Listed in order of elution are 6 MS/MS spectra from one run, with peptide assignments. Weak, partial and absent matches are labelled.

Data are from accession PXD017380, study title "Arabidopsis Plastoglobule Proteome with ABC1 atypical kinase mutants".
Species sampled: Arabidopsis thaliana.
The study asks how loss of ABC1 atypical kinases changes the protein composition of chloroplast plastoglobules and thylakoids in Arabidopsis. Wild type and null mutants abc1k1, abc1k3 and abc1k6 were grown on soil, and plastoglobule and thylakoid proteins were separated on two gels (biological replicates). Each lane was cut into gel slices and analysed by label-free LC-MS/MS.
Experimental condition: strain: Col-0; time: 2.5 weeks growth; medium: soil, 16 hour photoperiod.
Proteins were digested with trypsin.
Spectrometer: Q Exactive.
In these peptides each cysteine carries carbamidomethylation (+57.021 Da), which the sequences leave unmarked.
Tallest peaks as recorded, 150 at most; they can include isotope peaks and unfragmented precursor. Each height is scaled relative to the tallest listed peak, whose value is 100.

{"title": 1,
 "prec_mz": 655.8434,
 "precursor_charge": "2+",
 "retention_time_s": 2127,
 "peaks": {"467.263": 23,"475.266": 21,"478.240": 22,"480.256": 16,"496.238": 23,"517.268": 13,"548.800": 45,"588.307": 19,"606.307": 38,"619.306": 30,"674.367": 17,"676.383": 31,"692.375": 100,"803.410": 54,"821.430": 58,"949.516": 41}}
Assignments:
480.26 → y3
692.38 → y5
821.43 → y6
949.52 → y7
475.27 → y7++
548.80 → y8++
606.31 → y9++
619.31 → b5
803.41 → y6-H2O
Plausible peptides:
* VDFKEP[Oxidation]VWFK	0.45
* VDFKEPVW[Oxidation]FK	0.30
The site of the modification is ambiguous.

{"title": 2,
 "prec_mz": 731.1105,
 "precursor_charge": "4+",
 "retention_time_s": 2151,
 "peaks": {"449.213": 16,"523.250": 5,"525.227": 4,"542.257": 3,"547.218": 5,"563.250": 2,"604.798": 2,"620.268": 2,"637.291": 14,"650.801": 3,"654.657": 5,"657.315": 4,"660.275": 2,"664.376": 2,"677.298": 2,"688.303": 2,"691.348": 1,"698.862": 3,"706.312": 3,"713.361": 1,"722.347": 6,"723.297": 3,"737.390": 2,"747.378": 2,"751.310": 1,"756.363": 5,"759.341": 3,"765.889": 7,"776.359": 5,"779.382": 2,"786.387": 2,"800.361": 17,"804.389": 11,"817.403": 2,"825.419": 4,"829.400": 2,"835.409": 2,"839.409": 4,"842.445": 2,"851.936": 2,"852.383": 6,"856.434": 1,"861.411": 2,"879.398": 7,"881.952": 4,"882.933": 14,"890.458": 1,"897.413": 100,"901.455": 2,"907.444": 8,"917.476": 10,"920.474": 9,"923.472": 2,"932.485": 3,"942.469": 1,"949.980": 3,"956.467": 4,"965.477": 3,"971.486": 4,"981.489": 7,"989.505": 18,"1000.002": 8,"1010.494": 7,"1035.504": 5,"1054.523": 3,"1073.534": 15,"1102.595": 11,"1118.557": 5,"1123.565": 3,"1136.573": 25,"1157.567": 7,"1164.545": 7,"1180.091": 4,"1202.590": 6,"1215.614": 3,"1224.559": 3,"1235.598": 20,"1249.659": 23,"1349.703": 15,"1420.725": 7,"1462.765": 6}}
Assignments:
523.25 → y5
637.29 → y6
800.36 → y7
897.41 → y8
449.21 → y8++
1010.49 → y9
1157.57 → y10
907.44 → y16++
971.49 → y17++
1000.00 → y18++
1073.53 → y19++
1180.09 → y21++
1215.61 → y22++
563.25 → b6
677.30 → b7
776.36 → b8
825.42 → b16++
882.93 → b17++
956.47 → b18++
620.27 → y6-NH3
879.40 → y8-H2O
759.34 → b8-NH3
765.89 → b15-H2O++
547.22 → int(PYNGD)
Plausible peptides:
* AYGEAANVFGKPKTNTDFLPYNGDGFK	0.99
Calculated mass: 2920.4032 Da
Bonds covered: 14 of 26
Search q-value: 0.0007
From protein: Oxygen-evolving enhancer protein 2-1, chloroplastic (PSBP1, Q42029)
Order not fixed by the main ion series: A1-A5, P12-T16, G23-K27

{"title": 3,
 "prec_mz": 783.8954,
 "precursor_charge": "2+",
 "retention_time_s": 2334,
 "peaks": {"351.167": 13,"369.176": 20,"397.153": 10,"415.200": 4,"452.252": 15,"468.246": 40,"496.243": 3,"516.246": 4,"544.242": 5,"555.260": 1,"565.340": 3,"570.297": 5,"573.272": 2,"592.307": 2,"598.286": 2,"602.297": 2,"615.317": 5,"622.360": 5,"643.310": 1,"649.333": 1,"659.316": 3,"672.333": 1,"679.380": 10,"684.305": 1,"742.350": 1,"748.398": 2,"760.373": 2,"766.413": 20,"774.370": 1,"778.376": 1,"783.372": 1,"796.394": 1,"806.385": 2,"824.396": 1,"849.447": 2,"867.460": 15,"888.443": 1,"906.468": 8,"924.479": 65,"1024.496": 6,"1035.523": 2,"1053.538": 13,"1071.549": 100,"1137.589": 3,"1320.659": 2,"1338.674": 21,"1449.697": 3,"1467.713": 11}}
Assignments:
452.25 → y4
565.34 → y5
622.36 → y6
679.38 → y7
766.41 → y8
867.46 → y9
924.48 → y10
1071.55 → y11
1338.67 → y14
1467.71 → y15
496.24 → b5
643.31 → b6
748.40 → y8-H2O
849.45 → y9-H2O
906.47 → y10-H2O
1053.54 → y11-H2O
1320.66 → y14-H2O
1449.70 → y15-H2O
468.25 → a5
615.32 → a6
415.20 → int(D[Dehydrated]GIF)
Plausible peptides:
* VED[Dehydrated]GIFGTSGGIGFTK	0.85
Calculated mass: 1565.7726 Da
Bonds covered: 10 of 15
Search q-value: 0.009
Order not fixed by the main ion series: D3-I5, G13-K16

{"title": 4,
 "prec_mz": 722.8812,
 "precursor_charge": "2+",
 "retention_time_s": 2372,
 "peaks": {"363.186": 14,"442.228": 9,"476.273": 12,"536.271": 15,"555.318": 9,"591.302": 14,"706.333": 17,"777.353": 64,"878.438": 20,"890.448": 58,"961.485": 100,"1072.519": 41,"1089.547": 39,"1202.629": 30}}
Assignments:
363.19 → y3
476.27 → y4
591.30 → y5
706.33 → y6
890.45 → y8
961.49 → y9
1089.55 → y10
1202.63 → y11
555.32 → b5
1072.52 → y10-NH3
536.27 → y10-H2O++
442.23 → int(EIQA)
Plausible peptides:
* LEIQAIADDITS[Formyl]K	0.60
* LEIQAIADDIT[Formyl]SK	0.30
The site of the modification is ambiguous.
From protein: Cytochrome b6 (petB, P56773)

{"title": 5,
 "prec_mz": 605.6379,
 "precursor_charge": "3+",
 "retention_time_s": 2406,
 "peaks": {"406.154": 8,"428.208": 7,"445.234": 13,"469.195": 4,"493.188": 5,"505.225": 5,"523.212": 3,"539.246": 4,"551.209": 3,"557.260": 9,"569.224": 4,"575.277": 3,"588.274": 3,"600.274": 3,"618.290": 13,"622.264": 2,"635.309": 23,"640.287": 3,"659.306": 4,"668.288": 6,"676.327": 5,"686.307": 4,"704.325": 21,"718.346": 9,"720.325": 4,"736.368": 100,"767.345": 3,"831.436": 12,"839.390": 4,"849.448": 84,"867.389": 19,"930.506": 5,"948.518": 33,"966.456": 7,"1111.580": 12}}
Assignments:
635.31 → y5
736.37 → y6
849.45 → y7
948.52 → y8
1111.58 → y9
428.21 → b4
557.26 → b5
704.33 → b6
867.39 → b7
966.46 → b8
618.29 → y5-NH3
718.35 → y6-H2O
831.44 → y7-H2O
930.51 → y8-H2O
539.25 → b5-H2O
686.31 → b6-H2O
676.33 → a6
839.39 → a7
569.22 → int(EEFY)
Plausible peptides:
* AQVEEFYVITW[Trp->Kynurenin]NSPK	0.90
Calculated mass: 1813.8887 Da
Bonds covered: 7 of 14
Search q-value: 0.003
Order not fixed by the main ion series: A1-E4, W11-K15

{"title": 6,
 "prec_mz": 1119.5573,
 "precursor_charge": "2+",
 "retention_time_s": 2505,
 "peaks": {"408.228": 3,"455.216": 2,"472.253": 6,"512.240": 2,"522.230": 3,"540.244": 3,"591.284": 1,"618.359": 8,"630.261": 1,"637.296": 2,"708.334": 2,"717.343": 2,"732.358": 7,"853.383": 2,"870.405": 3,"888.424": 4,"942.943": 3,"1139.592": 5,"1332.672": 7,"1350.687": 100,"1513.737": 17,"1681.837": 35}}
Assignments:
408.23 → y4
618.36 → y6
1139.59 → y10
1350.69 → y13
1513.74 → y14
1681.84 → y16
888.42 → b10
540.24 → b7-NH3
637.30 → b8-NH3
708.33 → b9-NH3
870.41 → b10-H2O
472.25 → int(FNPL)
Plausible peptides:
* GLAGSGNPAYPGGP[Oxidation]FFNPLGFGK	0.25
* GLAGSGNPAYP[Oxidation]GGPFFNPLGFGK	0.10
The site of the modification is ambiguous.